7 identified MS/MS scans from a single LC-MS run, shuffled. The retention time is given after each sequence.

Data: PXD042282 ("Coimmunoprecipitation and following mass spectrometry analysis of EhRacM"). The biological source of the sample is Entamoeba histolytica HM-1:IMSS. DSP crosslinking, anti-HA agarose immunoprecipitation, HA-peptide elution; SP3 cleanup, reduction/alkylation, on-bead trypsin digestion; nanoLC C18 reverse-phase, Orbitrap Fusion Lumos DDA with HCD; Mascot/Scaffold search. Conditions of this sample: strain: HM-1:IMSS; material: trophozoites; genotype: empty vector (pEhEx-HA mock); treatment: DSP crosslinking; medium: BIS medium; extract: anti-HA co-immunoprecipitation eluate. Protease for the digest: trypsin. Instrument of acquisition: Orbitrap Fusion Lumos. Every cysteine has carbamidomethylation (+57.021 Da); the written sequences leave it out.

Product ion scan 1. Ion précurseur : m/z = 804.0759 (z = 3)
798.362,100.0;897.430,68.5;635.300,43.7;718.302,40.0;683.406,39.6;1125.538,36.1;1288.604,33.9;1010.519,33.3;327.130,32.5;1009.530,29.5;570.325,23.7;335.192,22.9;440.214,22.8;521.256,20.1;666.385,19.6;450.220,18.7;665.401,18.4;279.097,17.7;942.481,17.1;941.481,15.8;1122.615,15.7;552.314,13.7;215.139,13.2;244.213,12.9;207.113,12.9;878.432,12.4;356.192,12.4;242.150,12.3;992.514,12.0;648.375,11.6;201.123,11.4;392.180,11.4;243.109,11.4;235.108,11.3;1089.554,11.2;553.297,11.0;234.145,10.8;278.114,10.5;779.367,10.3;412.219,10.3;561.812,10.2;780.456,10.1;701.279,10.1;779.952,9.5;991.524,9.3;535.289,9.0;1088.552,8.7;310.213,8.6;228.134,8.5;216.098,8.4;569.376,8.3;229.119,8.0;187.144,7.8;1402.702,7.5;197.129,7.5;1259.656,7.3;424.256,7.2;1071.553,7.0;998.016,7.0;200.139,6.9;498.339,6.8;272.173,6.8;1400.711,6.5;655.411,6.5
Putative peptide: LTIQNLPDNIYDIVYNADTSK (prob. 0.99)
Labelled peaks: a2 at 187.14, b2-H2O at 197.13, int(NL-CO) at 200.14, int(DI-CO) at 201.12, b2 at 215.14, int(NL) at 228.13, int(DI) at 229.12, y2 at 234.15, int(IQ) at 242.15, int(QN) at 243.11, int(YN) at 278.11, int(YD) at 279.10, b3-H2O at 310.21, int(PDN) at 327.13, y3 at 335.19, int(IQN) at 356.19, int(IYD) at 392.18, y8-H2O^2 at 440.21, y4 at 450.22, y5 at 521.26, b5-H2O at 552.31, b5-NH3 at 553.30, b5 at 570.33, y6 at 635.30, a6 at 655.41, b6-H2O at 665.40, b6-NH3 at 666.39, b6 at 683.41, int(PDNIYD) at 718.30, b7 at 780.46, y7 at 798.36, y8 at 897.43, b9-H2O at 991.52, b9 at 1009.53, y9 at 1010.52, b10 at 1122.62, y10 at 1125.54, y11 at 1288.60, b12 at 1400.71
Retention time: 86.4 min

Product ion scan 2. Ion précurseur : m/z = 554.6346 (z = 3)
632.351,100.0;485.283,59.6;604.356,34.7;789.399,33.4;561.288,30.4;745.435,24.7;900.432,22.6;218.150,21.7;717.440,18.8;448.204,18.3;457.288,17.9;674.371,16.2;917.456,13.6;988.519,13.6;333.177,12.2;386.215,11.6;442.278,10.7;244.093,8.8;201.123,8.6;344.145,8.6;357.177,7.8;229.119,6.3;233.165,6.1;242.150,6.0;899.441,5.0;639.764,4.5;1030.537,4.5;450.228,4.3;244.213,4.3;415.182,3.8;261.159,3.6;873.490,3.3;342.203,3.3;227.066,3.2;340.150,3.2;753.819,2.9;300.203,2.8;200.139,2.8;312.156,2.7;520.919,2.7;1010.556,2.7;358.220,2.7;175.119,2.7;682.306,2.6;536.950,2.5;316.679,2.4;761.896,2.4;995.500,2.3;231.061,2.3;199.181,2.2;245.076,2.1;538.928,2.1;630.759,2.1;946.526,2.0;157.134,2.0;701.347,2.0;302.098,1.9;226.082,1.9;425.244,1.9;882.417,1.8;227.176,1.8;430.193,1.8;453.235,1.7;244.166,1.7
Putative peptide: RGTAVFLQDILDDAK (prob. 0.99)
Labelled peaks: int(IL-CO) at 199.18, y2-H2O at 200.14, y2-NH3 at 201.12, y2 at 218.15, int(IL) at 227.18, int(DI) at 229.12, int(DD) at 231.06, int(FL-CO) at 233.17, int(LQ) at 242.15, int(QD) at 244.09, int(FL) at 261.16, int(DDA) at 302.10, b6^2 at 316.68, y3 at 333.18, int(DIL) at 342.20, int(LDD) at 344.15, int(LQD) at 357.18, a4 at 358.22, b4 at 386.22, int(LDDA) at 415.18, y4-H2O at 430.19, y4 at 448.20, y8-H2O^2 at 450.23, a5 at 457.29, b5 at 485.28, y5 at 561.29, a6 at 604.36, b6 at 632.35, y6 at 674.37, a7 at 717.44, b7 at 745.44, y7 at 789.40, b8 at 873.49, y8-H2O at 899.44, y8-NH3 at 900.43, y8 at 917.46, b9 at 988.52, y9 at 1030.54
Retention time: 75.5 min

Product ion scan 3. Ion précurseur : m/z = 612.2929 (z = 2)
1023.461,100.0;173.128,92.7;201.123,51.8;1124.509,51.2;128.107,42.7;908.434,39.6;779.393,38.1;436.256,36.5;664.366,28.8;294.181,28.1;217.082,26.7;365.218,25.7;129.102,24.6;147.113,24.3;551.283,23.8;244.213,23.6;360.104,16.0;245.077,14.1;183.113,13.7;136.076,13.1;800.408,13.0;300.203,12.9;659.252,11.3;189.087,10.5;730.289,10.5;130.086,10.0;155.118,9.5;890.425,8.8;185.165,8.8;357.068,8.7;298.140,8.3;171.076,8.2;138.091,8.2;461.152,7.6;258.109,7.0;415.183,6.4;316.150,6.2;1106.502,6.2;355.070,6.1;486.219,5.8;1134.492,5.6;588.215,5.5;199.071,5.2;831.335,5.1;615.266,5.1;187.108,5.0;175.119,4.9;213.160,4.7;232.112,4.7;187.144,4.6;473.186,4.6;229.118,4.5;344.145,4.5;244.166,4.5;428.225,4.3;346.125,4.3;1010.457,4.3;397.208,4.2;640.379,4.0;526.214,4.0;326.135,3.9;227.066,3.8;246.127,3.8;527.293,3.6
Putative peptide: VTDEDLDAAFK (prob. 0.99)
Labelled peaks: y1-H2O at 129.10, y1-NH3 at 130.09, y1 at 147.11, a2 at 173.13, b2-H2O at 183.11, int(TD-CO) at 189.09, int(TD-H2O) at 199.07, b2 at 201.12, int(TD) at 217.08, int(DE-H2O) at 227.07, int(DL) at 229.12, int(DE) at 245.08, int(DAA) at 258.11, y2 at 294.18, b3-H2O at 298.14, b3 at 316.15, int(DLD) at 344.15, int(TDE) at 346.13, int(DED) at 360.10, y3 at 365.22, int(DLDA) at 415.18, y4 at 436.26, int(TDED) at 461.15, int(DEDL) at 473.19, y5 at 551.28, y6 at 664.37, y7 at 779.39, y8-H2O at 890.43, y8 at 908.43, y9 at 1023.46, y10-H2O at 1106.50, y10 at 1124.51
Retention time: 54.5 min

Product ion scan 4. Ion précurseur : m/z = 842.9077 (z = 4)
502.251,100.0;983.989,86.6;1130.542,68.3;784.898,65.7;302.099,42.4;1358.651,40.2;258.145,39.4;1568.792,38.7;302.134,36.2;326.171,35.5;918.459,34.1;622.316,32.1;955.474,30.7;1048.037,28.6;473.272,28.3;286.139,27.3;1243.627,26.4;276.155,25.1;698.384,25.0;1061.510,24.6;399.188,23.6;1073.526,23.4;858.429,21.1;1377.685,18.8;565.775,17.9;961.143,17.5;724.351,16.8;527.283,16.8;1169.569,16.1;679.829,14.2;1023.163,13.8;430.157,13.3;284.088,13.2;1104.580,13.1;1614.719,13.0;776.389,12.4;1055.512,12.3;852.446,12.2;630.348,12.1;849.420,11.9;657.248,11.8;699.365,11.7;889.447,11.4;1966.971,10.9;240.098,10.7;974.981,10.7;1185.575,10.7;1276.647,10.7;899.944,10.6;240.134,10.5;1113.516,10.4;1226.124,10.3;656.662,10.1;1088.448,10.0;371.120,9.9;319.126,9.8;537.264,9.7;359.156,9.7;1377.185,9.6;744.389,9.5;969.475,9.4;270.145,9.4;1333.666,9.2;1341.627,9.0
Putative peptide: SVDGEQSNTNEIKPATEPIDLGSQNNKPEEK (prob. 0.99)
Labelled peaks: y2-H2O at 258.15, int(PAT) at 270.15, y2 at 276.16, int(DGE-H2O) at 284.09, int(DLG) at 286.14, int(DGE) at 302.10, b3 at 302.13, int(PID) at 326.17, b4 at 359.16, int(PATE) at 399.19, int(DGEQ) at 430.16, y4 at 502.25, y9^2 at 537.26, y10^2 at 565.78, y11^2 at 622.32, y5 at 630.35, y12^2 at 679.83, y6 at 744.39, y14-NH3^2 at 776.39, y14^2 at 784.90, y15^2 at 849.42, y7 at 858.43, y24^3 at 889.45, y16^2 at 899.94, y25^3 at 918.46, y26^3 at 961.14, y18-H2O^2 at 974.98, y18^2 at 983.99, y28^3 at 1023.16, y19^2 at 1048.04, y9-H2O at 1055.51, y29^3 at 1061.51, y9 at 1073.53, y20^2 at 1104.58, y10-NH3 at 1113.52, y10 at 1130.54, y22^2 at 1226.12, y11 at 1243.63, y23^2 at 1276.65, y24^2 at 1333.67, y12-NH3 at 1341.63, y12 at 1358.65, y25^2 at 1377.19, y25^2 iso1 at 1377.69, y14 at 1568.79, y18 at 1966.97
Retention time: 46.9 min

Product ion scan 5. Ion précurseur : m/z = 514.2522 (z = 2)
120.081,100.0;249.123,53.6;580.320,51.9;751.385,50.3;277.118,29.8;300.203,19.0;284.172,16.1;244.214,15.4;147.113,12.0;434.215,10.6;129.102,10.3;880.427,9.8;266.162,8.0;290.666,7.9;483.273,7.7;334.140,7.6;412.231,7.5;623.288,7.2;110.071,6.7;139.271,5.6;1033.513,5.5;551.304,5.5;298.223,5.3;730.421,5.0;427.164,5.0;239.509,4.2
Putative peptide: FEGNPAGAHK (prob. 0.99)
Labelled peaks: immonium H at 110.07, immonium F at 120.08, y1-H2O at 129.10, y1 at 147.11, a2 at 249.12, y2-H2O at 266.16, b2 at 277.12, y2 at 284.17, y6^2 at 290.67, b3 at 334.14, y4 at 412.23, int(PAGAH) at 434.22, y6 at 580.32, y8 at 751.39, y9 at 880.43
Retention time: 20.1 min

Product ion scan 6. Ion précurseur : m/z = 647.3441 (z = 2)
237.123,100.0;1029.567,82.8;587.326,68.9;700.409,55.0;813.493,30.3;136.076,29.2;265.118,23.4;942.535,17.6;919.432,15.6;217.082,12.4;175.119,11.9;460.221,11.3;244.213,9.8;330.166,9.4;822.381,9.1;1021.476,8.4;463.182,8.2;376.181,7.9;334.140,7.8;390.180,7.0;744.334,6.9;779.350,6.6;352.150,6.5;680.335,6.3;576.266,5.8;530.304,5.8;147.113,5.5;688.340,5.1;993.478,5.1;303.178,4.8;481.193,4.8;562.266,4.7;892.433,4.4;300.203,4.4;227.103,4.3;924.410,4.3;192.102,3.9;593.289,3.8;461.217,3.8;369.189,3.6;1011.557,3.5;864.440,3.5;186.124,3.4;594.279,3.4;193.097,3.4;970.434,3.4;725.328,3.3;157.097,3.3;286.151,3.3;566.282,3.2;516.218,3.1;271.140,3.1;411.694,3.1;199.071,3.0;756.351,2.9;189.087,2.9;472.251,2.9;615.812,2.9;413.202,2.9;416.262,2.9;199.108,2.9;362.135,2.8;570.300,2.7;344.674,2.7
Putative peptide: TYSELIGNIQR (prob. 0.99)
Labelled peaks: immonium Y at 136.08, y1 at 175.12, int(SE-CO) at 189.09, int(SE-H2O) at 199.07, int(SE) at 217.08, a2 at 237.12, b2 at 265.12, y2-NH3 at 286.15, y2 at 303.18, int(SEL) at 330.17, b3-H2O at 334.14, b3 at 352.15, y3 at 416.26, b4-H2O at 463.18, b4 at 481.19, y4 at 530.30, a5 at 566.28, y5-NH3 at 570.30, b5-H2O at 576.27, y5 at 587.33, b5 at 594.28, y6 at 700.41, y7 at 813.49, y8 at 942.54, y9-H2O at 1011.56, y9 at 1029.57
Retention time: 57.5 min

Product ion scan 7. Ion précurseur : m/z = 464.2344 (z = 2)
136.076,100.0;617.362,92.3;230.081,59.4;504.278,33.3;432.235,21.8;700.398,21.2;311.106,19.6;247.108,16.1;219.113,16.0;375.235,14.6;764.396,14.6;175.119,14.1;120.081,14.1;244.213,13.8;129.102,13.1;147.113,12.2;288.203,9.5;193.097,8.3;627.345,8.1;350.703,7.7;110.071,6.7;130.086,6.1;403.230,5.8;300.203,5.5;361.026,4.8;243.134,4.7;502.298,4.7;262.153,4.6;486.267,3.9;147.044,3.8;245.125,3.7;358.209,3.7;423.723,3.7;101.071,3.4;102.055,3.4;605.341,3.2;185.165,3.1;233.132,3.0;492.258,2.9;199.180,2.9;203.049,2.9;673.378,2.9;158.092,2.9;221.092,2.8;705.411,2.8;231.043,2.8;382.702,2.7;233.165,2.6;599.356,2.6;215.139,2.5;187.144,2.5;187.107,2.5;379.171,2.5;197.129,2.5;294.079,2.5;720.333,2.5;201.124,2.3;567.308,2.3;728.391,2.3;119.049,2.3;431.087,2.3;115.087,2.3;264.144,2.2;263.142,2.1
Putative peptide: YM[Oxidation]IELSR (prob. 0.99)
Labelled peaks: immonium E at 102.06, immonium Y at 136.08, y1-NH3 at 158.09, y1 at 175.12, int(LS) at 201.12, int(IE-CO) at 215.14, int(IE) at 243.13, y2-NH3 at 245.13, b2-CH4SO at 247.11, y2 at 262.15, b2 at 311.11, y6-CH4SO^2 at 350.70, y3-NH3 at 358.21, y3 at 375.24, y6^2 at 382.70, p-CH4SO^2 at 432.24, y4-H2O at 486.27, y4 at 504.28, y5-H2O at 599.36, y5 at 617.36, y6-CH4SO at 700.40, y6 at 764.40
Retention time: 47.0 min